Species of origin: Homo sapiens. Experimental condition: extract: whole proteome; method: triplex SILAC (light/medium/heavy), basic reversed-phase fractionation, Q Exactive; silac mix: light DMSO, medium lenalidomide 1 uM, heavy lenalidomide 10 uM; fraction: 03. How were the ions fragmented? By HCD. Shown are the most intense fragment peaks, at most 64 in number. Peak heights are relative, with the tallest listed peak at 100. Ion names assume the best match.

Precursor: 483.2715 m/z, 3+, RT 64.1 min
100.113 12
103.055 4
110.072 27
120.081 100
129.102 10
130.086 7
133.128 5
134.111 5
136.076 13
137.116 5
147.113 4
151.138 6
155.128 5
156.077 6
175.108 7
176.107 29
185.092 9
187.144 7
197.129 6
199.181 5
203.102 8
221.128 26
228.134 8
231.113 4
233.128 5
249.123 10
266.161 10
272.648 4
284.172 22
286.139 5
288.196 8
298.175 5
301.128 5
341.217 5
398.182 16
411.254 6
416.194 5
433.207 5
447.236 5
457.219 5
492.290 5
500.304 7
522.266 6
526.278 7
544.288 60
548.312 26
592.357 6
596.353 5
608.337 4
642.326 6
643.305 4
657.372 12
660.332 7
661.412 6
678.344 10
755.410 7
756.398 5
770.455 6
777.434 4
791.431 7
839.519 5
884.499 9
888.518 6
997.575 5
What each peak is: 147.113 [y(1) +K], 284.172 [y(2) +H], 447.236 [y(3) +Y], 544.288 [y(4) +P], 272.648 [y(4)++], 657.372 [y(5) +L], 770.455 [y(6) +L], 884.499 [y(7) +N], 997.575 [y(8) +L], 249.123 [b(2) +FT], 678.344 [b(6)], 791.431 [b(7) +L], 129.102 [y(1)-H2O], 130.086 [y(1)-NH3], 266.161 [y(2)-H2O], 526.278 [y(4)-H2O], 231.113 [b(2)-H2O], 433.207 [b(4)-H2O], 660.332 [b(6)-H2O], 221.128 [a(2)], 175.108 [int. TT-CO], 185.092 [int. TT-H2O], 203.102 [int. TT], 228.134 [int. LN], 301.128 [int. YH], 341.217 [int. LNL], 398.182 [int. PYH], 110.072 [immonium H], 120.081 [immonium F], 136.076 [immonium Y]
First choice: FTTTLNLLPYHK, probability 99%
Formula: C69H106N16O18 | Calculated monoisotopic mass: 1446.7871 Da | Bond coverage: 9 of 11 | Protein: Nardilysin (NRDC, O43847) | Residues: 1137-1148 | Precursor neutral mass: 1446.793 Da | Order not fixed by the main ion series: F1-T2